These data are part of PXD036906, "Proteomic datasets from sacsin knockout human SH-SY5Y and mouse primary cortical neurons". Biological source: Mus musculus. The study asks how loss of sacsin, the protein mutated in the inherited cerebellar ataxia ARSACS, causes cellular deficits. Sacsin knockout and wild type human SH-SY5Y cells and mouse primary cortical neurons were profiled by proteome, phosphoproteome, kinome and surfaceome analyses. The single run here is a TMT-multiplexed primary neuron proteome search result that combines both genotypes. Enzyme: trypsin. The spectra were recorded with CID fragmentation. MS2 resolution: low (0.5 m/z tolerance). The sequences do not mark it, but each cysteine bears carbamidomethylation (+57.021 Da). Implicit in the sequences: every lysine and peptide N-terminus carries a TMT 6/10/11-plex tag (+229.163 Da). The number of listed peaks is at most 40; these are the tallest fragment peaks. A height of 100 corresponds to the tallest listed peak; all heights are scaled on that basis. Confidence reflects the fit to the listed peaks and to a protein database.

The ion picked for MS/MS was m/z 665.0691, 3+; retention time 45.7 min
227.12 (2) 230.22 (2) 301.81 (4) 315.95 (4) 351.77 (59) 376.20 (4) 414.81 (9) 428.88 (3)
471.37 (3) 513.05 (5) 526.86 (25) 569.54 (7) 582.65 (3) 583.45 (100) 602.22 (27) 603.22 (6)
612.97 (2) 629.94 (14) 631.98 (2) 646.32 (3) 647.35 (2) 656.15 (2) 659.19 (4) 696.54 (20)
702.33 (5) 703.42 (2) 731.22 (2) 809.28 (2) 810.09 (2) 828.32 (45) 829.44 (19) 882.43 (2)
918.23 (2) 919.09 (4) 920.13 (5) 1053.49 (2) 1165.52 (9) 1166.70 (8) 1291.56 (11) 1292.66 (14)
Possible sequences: {"KDPGPVIPEPEK": "firm, 99%"}
Elemental formula: C83[13C]12H156N17[15N]3O25
Precursor error: -0.5 ppm
Order taken from the database: K1-D2, P3-G4, P5-V6, P10-E11
Peak labels:
301.81 y3^2+
351.77 b2^2+
376.20 y1
414.81 y5^2+
428.88 b4^2+
471.37 y6^2+
526.86 b6^2+
583.45 b7^2+
602.22 y3
603.22 y3 iso1
631.98 b8^2+
646.32 y10^2+
659.19 p-18^3+
696.54 b9^2+
702.33 b2
703.42 b2 iso1
731.22 y4
828.32 y5
829.44 y5 iso1
1165.52 b7
1166.70 b7 iso1
1291.56 y10